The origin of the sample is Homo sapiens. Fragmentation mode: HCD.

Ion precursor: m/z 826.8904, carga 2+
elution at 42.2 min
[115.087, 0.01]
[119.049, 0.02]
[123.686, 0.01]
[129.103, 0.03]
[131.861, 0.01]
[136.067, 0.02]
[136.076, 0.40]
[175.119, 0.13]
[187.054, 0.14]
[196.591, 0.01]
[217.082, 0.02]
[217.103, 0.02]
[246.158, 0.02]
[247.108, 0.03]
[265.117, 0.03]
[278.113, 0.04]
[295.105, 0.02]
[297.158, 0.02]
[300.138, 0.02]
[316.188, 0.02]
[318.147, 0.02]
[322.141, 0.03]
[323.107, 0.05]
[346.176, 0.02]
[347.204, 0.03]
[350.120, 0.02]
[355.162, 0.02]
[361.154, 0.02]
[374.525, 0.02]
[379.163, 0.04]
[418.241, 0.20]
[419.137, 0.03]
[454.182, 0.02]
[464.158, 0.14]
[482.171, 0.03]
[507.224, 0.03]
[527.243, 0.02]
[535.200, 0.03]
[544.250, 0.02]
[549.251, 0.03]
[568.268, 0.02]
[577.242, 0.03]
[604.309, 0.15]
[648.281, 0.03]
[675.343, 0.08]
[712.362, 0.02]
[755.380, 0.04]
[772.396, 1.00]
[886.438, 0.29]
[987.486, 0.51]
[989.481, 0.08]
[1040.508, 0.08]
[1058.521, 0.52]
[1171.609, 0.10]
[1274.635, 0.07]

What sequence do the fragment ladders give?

The neutral mass calculated from the precursor m/z 826.8904 and charge 2+ is 1651.766 Da.

y ladder (C-terminus first), start = water + proton (19.018):
y1 175.119: +156.101 = R
y2 246.158: +71.039 = A
y3 347.204: +101.046 = T
y4 418.241: +71.037 = A
y(n) 604.309: +186.068 = a mass that would fit W, or A + D, or E + G
y(n) 675.343: +71.034 = A
y(n) 772.396: +97.053 = P
y(n) 886.438: +114.042 = N
y(n) 987.486: +101.048 = T
y(n) 1058.521: +71.035 = A
y(n) 1171.609: +113.088 = L/I
What is left from the last y ion to MH+: 481.16 = an unresolved gap

Stepping through the b ions from the N-terminus, beginning from a proton (1.007):
b(n) 322.141: +321.134 = an unresolved gap
b(n) 482.171: +160.030 = C(+57.02)

Putting the steps together: [gap 321.134]C[Carbamidomethyl]LATNPA[gap 186.068]ATAR. This is not a full sequence. Mass does not tell L from I, so L stands for either.

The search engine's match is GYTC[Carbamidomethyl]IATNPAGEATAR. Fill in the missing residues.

The gap of 321.134 is GYT, calculated 321.132.
The gap of 186.068 is GE, calculated 186.064.
Peptide mass: 1651.762 Da (calculated).

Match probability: 99%
Fragment ions: immonium Y 136.076; y1 175.119; y2 246.158; int(YT-H2O) 247.108; int(YT) 265.117; b3 322.141; y3 347.204; int(PAGE) 355.162; y4 418.241; b4-H2O 464.158; b4 482.171; int(PAGEAT) 527.243; b5-H2O 577.242; y6 604.309; b6-H2O 648.281; y7 675.343; y8 772.396; y9 886.438; y10 987.486; y11-H2O 1040.508; y11 1058.521; y12 1171.609